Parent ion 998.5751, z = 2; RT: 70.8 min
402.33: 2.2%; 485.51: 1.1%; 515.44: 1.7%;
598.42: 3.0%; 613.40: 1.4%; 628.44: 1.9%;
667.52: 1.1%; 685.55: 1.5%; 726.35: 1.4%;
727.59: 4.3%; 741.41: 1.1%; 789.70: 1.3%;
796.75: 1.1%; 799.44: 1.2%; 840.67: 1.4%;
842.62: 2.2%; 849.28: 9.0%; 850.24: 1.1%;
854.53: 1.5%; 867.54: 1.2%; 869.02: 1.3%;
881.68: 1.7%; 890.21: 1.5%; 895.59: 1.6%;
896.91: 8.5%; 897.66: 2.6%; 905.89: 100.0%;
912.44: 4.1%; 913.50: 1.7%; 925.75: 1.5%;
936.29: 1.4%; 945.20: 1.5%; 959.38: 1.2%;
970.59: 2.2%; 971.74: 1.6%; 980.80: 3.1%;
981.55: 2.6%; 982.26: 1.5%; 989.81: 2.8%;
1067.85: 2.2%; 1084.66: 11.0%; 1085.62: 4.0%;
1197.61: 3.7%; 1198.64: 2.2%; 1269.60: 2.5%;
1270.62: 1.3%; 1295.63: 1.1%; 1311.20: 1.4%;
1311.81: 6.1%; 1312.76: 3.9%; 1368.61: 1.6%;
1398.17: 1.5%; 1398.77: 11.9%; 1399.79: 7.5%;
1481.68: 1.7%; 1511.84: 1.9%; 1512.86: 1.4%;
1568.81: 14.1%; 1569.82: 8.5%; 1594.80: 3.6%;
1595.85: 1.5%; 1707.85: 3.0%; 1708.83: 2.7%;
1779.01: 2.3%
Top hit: ADIKGLSNINQDVLLLAAK
Conf.: 0.99
Calculated mass: 1995.1364 Da; Share of listed intensity explained: 81%; Backbone bonds with an ion: 13 of 18
Peak assignments: [(402.33, "y4"), (727.59, "y7"), (842.62, "y8"), (970.59, "y9"), (1084.66, "y10"), (1197.61, "y11"), (1311.81, "y12"), (1398.77, "y13"), (1568.81, "y15"), (849.28, "y16^2"), (905.89, "y17^2"), (598.42, "b6"), (912.44, "b9"), (1269.60, "b12"), (1594.80, "b15"), (1707.85, "b16"), (1779.01, "b17"), (896.91, "y17-H2O^2 or y17-NH3^2"), (989.81, "prec-H2O^2"), (913.50, "b9+i"), (971.74, "y9+i"), (1085.62, "y10+i"), (1198.64, "y11+i"), (1270.62, "b12+i"), (1312.76, "y12+i"), (1399.79, "y13+i"), (1569.82, "y15+i"), (1595.85, "b15+i"), (1708.83, "b16+i")]

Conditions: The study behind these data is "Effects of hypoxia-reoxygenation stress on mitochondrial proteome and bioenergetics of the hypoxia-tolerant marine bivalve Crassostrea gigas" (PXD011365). The sample analysed here came from Magallana gigas. Recorded for this sample: material: gill mitochondria. Peptides were produced with trypsin as the protease. Dissociation method: CID. Fragment masses are of low resolution, good to about 0.5 m/z.